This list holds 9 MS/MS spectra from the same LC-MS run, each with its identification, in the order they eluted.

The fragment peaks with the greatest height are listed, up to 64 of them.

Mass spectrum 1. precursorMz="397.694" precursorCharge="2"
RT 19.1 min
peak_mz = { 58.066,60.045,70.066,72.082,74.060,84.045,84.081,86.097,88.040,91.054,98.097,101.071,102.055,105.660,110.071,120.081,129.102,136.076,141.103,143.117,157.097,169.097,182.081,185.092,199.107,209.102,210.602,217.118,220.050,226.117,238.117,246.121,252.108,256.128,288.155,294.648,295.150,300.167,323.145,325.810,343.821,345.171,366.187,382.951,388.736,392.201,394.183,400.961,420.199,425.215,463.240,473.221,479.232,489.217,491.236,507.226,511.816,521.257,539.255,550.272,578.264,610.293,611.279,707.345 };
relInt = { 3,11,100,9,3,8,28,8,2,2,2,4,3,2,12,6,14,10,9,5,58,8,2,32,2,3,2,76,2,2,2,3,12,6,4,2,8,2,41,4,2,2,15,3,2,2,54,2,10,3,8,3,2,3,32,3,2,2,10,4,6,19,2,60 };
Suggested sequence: SPAGGHAPT - confident
Share of listed intensity explained: 71%
Neutral mass: 793.373 Da
Peaks accounted for: 60.05 (a1); 70.07 (imm P); 74.06 (imm T); 102.06 (y1-H2O); 110.07 (imm H); 141.10 (internal PA-CO); 157.10 (a2); 169.10 (internal PA); 185.09 (b2); 199.11 (y2-H2O); 209.10 (internal HA); 217.12 (y2); 226.12 (internal PAG); 238.12 (b3-H2O); 252.11 (internal GGH); 256.13 (b3); 288.16 (y3); 323.15 (internal AGGH); 345.17 (y8-H2O++); 420.20 (internal PAGGH); 425.22 (y4); 479.23 (a6); 489.22 (b6-H2O); 491.24 (internal PAGGHA); 507.23 (b6); 539.26 (y6); 550.27 (a7); 578.26 (b7); 610.29 (y7); 707.35 (y8)

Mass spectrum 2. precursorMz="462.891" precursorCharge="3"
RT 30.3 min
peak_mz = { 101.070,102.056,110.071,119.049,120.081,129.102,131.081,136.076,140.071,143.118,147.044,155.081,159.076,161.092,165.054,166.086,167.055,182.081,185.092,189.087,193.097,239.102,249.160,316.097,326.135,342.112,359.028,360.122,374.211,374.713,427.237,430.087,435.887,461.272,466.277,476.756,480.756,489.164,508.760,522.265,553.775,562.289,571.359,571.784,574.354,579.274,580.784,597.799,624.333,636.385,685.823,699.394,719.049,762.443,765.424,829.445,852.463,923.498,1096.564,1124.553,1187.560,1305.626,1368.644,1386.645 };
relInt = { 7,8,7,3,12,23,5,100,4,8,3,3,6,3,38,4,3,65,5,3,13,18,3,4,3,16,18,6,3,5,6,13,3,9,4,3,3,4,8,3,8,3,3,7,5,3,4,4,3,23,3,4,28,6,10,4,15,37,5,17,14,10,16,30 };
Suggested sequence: QTM[+15.9949]EEKKGISGY - fairly confident
Share of listed intensity explained: 33%
Neutral mass: 1385.651 Da
Peaks accounted for: 101.07 (a1); 102.06 (imm E); 136.08 (imm Y); 182.08 (y1); 239.10 (y2); 326.14 (y3); 360.12 (b3-NH3); 489.16 (b4-NH3); 522.27 (b9-H2O++); 579.27 (y10++); 624.33 (y6); 1187.56 (b11-H2O)

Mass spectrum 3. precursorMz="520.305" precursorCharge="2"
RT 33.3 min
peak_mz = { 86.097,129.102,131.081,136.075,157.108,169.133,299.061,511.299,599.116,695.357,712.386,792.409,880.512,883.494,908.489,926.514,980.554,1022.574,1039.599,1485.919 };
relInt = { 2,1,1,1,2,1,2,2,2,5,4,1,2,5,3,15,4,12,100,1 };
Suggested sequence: RPQSSRPVL - fairly confident
Share of listed intensity explained: 74%
Neutral mass: 1038.595 Da
Peaks accounted for: 86.10 (imm L/I); 511.30 (p-H2O++); 695.36 (b6-NH3); 712.39 (b6); 792.41 (b7-NH3); 880.51 (a8); 883.49 (y8); 908.49 (b8); 1039.60 (p)

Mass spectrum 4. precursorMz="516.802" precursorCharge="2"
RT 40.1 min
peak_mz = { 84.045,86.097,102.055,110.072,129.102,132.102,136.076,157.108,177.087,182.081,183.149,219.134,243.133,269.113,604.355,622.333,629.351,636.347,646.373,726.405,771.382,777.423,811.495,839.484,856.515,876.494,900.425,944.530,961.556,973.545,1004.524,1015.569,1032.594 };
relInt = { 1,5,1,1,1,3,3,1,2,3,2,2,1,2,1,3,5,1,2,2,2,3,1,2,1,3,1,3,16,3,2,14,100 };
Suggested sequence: RVAYRPISA - fairly confident
Share of listed intensity explained: 66%
Neutral mass: 1031.589 Da
Peaks accounted for: 86.10 (imm L/I); 136.08 (imm Y); 177.09 (y2); 629.35 (b5-NH3); 646.37 (b5); 726.41 (b6-NH3); 777.42 (y7); 839.48 (b7-NH3); 856.52 (b7); 876.49 (y8); 1032.59 (p)

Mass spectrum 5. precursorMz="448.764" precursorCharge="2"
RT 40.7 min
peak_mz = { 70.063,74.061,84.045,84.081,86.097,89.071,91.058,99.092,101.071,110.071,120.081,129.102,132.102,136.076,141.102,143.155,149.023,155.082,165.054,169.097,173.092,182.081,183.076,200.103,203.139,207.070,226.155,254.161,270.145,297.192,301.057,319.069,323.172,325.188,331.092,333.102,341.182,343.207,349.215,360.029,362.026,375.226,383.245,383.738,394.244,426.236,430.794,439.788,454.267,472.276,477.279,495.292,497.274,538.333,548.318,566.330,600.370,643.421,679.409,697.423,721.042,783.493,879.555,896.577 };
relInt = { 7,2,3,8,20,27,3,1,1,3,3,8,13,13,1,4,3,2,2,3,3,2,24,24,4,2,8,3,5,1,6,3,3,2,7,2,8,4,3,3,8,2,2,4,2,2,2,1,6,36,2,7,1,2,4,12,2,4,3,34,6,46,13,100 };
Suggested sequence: AQPKPATAL - confident
Share of listed intensity explained: 40%
Neutral mass: 895.513 Da
Peaks accounted for: 74.06 (imm T); 84.05 (imm Q-NH3); 84.08 (imm K-NH3); 86.10 (imm L/I); 101.07 (imm Q); 132.10 (y1); 183.08 (b2-NH3); 200.10 (b2); 203.14 (y2); 270.15 (internal PAT); 297.19 (internal KPA); 341.18 (internal PATA); 349.22 (y7++); 375.23 (y4); 394.24 (internal PKPA); 454.27 (y5-H2O); 472.28 (y5); 495.29 (internal PKPAT); 566.33 (internal PKPATA); 600.37 (y6); 679.41 (y7-H2O); 697.42 (y7)

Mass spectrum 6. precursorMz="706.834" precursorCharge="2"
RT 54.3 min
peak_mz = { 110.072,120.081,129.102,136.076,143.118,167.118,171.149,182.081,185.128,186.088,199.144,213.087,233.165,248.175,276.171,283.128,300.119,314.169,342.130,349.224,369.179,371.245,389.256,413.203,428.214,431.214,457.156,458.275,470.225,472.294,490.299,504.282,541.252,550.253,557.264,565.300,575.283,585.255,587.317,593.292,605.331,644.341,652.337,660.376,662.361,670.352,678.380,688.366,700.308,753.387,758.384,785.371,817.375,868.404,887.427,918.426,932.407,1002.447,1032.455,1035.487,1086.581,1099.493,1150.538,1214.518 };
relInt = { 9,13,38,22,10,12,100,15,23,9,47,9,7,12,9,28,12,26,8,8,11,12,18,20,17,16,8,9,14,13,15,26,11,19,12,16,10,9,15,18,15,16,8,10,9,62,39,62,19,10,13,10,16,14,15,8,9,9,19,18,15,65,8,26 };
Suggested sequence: VVDPDEKSIM[+15.9949]TY - confident
Share of listed intensity explained: 36%
Neutral mass: 1411.653 Da
Peaks accounted for: 136.08 (imm Y); 171.15 (a2); 182.08 (y1); 199.14 (b2); 283.13 (y2); 314.17 (b3); 342.13 (internal PDE); 457.16 (internal DPDE); 470.23 (internal PDEK); 541.25 (y9-H2O++); 550.25 (y9++); 557.26 (b10-NH3++); 758.38 (y6); 887.43 (y7); 1002.45 (y8); 1099.49 (y9); 1214.52 (y10)

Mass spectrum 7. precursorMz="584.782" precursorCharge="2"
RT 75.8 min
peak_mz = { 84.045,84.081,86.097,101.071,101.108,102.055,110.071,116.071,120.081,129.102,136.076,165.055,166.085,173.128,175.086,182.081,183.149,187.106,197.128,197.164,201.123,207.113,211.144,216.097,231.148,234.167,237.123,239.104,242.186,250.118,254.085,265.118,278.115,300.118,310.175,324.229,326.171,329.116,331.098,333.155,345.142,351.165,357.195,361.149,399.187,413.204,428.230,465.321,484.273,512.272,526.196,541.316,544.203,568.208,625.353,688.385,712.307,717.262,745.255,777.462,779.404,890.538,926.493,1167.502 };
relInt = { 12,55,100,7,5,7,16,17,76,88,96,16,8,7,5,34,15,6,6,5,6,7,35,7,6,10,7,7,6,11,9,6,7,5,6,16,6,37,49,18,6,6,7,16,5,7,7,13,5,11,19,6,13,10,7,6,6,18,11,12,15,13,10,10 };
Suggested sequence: VSDPLIGGTYM[+15.9949] - confident
Share of listed intensity explained: 33%
Neutral mass: 1167.549 Da
Peaks accounted for: 86.10 (imm L/I); 102.06 (y1-CH4SO); 136.08 (imm Y); 187.11 (b2); 216.10 (internal GGT); 265.12 (y2-CH4SO); 300.12 (internal SDP); 324.23 (internal PLI); 326.17 (internal DPL); 329.12 (y2); 399.19 (b4); 413.20 (internal SDPL); 484.27 (a5); 512.27 (b5); 526.20 (y5-H2O); 544.20 (y5); 625.35 (b6)

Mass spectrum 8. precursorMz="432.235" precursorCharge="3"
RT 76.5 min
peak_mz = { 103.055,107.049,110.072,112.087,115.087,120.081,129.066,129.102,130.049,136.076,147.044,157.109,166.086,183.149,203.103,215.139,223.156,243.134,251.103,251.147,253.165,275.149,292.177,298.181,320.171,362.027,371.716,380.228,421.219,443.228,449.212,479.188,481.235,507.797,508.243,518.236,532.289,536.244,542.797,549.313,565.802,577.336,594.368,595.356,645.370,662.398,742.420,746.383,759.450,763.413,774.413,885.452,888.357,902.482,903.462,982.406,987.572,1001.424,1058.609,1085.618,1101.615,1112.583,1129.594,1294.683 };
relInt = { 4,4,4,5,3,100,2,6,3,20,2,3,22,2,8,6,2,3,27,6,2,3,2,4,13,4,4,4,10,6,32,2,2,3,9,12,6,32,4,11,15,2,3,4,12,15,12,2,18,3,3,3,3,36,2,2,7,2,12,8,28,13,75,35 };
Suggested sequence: RYESPLRINF - confident
Share of listed intensity explained: 60%
Neutral mass: 1293.683 Da
Peaks accounted for: 112.09 (imm R-NH3); 120.08 (imm F); 136.08 (imm Y); 166.09 (y1); 292.18 (a2); 320.17 (b2); 371.72 (y6-NH3++); 380.23 (y6++); 421.22 (a3); 443.23 (b7-NH3++); 449.21 (b3); 518.24 (b4-H2O); 532.29 (y4-NH3); 536.24 (b4); 549.31 (y4); 594.37 (internal PLRIN); 645.37 (y5-NH3); 662.40 (y5); 742.42 (y6-NH3); 746.38 (b6); 759.45 (y6); 885.45 (b7-NH3); 902.48 (b7); 1112.58 (b9-NH3); 1294.68 (p)

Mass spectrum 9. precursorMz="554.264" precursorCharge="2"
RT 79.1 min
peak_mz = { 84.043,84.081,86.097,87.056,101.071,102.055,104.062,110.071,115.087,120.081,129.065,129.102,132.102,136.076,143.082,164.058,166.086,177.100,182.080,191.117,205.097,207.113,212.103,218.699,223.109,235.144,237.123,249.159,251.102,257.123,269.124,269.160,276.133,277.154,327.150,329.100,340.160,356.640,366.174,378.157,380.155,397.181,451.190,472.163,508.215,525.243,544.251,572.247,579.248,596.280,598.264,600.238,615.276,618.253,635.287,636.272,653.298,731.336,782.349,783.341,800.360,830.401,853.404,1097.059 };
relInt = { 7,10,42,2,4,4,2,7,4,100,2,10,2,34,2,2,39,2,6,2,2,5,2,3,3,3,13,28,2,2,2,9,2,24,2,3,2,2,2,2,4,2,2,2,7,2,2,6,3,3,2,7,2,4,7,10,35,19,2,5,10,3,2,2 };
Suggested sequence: QQPNGAGFAAF - confident
Share of listed intensity explained: 52%
Neutral mass: 1106.513 Da
Peaks accounted for: 84.04 (imm Q-NH3); 87.06 (imm N); 101.07 (a1); 115.09 (internal AA-CO); 120.08 (imm F); 129.07 (internal GA); 143.08 (internal AA); 166.09 (y1); 177.10 (internal GF-CO); 205.10 (internal GF); 212.10 (internal PN); 237.12 (y2); 257.12 (b2); 269.12 (internal PNG); 276.13 (internal AGF); 340.16 (internal QPN); 397.18 (internal QPNG); 451.19 (b4-NH3); 508.22 (b5-NH3); 525.24 (b5); 544.25 (internal PNGAGF); 579.25 (b6-NH3); 596.28 (b6); 635.29 (b7-H2O); 636.27 (b7-NH3); 653.30 (b7); 782.35 (b8-H2O); 783.34 (b8-NH3); 800.36 (b8); 853.40 (b9-H2O)

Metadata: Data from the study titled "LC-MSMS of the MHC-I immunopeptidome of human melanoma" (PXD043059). Sample: Homo sapiens. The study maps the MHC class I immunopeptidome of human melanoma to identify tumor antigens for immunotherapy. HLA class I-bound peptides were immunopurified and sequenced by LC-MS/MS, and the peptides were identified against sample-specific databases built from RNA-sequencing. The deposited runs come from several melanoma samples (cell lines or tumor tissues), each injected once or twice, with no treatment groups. Sample details: extract: MHC class I immunoprecipitated peptides. Digestion enzyme: none used. The spectra were recorded on orbitrap.